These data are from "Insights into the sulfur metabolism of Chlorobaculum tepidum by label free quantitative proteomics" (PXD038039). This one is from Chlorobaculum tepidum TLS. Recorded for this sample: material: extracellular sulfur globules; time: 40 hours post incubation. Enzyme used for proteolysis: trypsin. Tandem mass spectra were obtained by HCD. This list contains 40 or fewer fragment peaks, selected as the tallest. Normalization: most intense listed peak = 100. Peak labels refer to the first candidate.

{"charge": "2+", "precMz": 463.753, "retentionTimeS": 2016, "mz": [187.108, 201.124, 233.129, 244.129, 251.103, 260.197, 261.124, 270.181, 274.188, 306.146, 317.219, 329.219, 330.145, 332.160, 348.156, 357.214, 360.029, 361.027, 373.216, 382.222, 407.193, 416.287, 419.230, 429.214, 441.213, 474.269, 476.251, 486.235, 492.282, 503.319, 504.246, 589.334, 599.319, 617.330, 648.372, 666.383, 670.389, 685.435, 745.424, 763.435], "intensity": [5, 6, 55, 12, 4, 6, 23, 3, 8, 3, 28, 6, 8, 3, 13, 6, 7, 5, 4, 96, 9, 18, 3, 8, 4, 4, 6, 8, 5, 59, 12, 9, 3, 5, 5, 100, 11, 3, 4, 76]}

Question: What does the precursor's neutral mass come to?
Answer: With 1.00728 as the proton mass, (m/z − 1.00728) × 2 = 925.491 Da.

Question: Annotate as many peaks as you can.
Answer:
260.197  y2 +IK
317.219  y3 +G
416.287  y4 +V
503.319  y5 +S
666.383  y6 +Y
763.435  y7 +P
382.222  y7²⁺
261.124  b2 +YP
648.372  y6-H2O
745.424  y7-H2O
373.216  y7-H2O²⁺
233.129  a2
187.108  int(SV)
244.129  int(SVG)
251.103  int(YS)
270.181  int(VGI)
330.145  int(PYS-H2O)
348.156  int(PYS)
357.214  int(SVGI)
407.193  int(YSVG)
504.246  int(PYSVG)
617.330  int(PYSVGI)

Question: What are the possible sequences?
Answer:
#1 YPYSVGIK (99%)

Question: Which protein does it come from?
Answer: D-alanyl-D-alanine carboxypeptidase (dacA, Q8KCZ2), residues 230 to 237.